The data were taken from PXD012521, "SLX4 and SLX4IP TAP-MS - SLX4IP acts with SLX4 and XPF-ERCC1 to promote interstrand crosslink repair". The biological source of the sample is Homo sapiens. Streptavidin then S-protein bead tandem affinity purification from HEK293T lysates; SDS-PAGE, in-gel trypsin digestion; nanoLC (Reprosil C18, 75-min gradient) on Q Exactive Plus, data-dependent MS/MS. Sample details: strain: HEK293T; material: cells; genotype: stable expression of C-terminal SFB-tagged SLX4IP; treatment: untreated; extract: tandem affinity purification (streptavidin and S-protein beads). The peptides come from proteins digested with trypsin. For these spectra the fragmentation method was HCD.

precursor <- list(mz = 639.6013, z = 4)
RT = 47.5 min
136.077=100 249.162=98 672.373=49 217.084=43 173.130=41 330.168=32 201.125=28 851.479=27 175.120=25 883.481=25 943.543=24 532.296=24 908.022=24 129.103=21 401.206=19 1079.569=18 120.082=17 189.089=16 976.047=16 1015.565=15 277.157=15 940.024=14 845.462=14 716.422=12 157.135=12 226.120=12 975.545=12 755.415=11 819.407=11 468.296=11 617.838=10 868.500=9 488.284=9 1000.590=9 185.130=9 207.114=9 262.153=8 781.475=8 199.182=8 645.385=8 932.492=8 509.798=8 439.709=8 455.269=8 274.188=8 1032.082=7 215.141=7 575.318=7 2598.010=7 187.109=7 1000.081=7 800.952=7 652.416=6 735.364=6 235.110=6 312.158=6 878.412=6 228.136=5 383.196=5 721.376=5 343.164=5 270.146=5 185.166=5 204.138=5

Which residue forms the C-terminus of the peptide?
The residue is arginine (R).

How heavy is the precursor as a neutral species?
Subtract 1.00728 from the m/z and multiply the result by 4: 2554.376 Da.

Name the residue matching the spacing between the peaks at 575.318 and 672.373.
A gap of 97.055 fits proline (P), residue mass 97.053.

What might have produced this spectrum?
YISELAITTRPHQIIM(ox)PSAIER (prob. 99%)

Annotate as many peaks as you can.
175.120 = y1 | 488.284 = y4 | 575.318 = y5 | 672.373 = y6 | 819.407 = y7 | 932.492 = y8 | 883.481 = y15++ | 940.024 = y16++ | 975.545 = y17++ | 1032.082 = y18++ | 277.157 = b2 | 401.206 = y7-H2O++ | 868.500 = y8-CH4SO | 851.479 = y15-CH4SO++ | 908.022 = y16-CH4SO++ | 943.543 = y17-CH4SO++ | 1000.081 = y18-CH4SO++ | 249.162 = a2 | 312.158 = int(ISE-H2O) | 330.168 = int(ISE) | 136.077 = Y immonium | 976.047 = y17++ isotope | 1000.590 = y18-CH4SO++ isotope

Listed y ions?
y1, y4, y5, y6, y7, y8, y15, y16, y17 and y18.